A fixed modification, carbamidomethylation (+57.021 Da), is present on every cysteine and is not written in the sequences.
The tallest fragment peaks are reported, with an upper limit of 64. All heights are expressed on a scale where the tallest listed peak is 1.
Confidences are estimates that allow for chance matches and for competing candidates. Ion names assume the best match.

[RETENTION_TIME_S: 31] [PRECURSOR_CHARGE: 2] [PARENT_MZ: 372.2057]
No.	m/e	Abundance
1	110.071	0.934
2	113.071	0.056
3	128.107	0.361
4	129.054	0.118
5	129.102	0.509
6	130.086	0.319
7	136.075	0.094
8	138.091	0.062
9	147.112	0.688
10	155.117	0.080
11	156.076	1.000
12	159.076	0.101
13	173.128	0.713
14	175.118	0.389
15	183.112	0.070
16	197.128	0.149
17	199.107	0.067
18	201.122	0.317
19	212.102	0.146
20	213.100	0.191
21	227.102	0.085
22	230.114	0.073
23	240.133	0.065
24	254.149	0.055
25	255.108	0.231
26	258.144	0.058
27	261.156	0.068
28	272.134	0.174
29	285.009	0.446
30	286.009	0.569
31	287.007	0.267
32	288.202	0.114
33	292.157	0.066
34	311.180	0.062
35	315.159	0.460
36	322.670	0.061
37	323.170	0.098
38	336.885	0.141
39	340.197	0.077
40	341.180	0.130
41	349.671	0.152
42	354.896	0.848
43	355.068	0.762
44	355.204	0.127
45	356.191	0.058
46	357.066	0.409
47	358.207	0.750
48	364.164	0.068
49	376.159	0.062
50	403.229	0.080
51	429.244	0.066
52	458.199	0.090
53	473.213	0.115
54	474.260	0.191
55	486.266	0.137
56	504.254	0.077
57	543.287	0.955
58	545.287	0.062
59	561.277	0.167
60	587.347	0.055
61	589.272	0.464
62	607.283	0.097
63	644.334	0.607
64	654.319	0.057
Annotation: y(6)+ 543.287, y(3)+ 358.207, a(2)+ 173.128, y(1)+ 147.112, y(7)+ 644.334, y(1)-H2O+ 129.102, y(1)-NH3+ 130.086, b(2)+ 201.122, y(5)+ 486.266, y(3)-NH3+ 341.180, y(3)-H2O+ 340.197, b(2)-H2O+ 183.112, y(2)+ 261.156, y(4)+ 429.244, b(3)-H2O+ 240.133, y(7)++ 322.670, b(3)+ 258.144
Shortlist:
  VTGGAPNK	secure
Calculated monoisotopic mass: 742.3974 Da; Precursor mass error: -0.7 ppm; Intensity explained: 35%; Precursor neutral mass: 742.397 Da; Residues whose order the peaks leave open: none

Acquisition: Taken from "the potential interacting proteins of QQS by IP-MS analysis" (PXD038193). Source organism: Arabidopsis thaliana. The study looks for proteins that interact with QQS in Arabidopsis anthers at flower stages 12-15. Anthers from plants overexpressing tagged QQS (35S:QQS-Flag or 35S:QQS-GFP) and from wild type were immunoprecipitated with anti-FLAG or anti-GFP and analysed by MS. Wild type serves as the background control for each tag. Sample details: material: anthers; time: flower stage 12-15; genotype: QQS overexpression (35S:QQS-GFP); extract: anti-GFP immunoprecipitation. The digest was prepared with trypsin. The mass spectrometer used was LTQ, with HCD as the fragmentation method.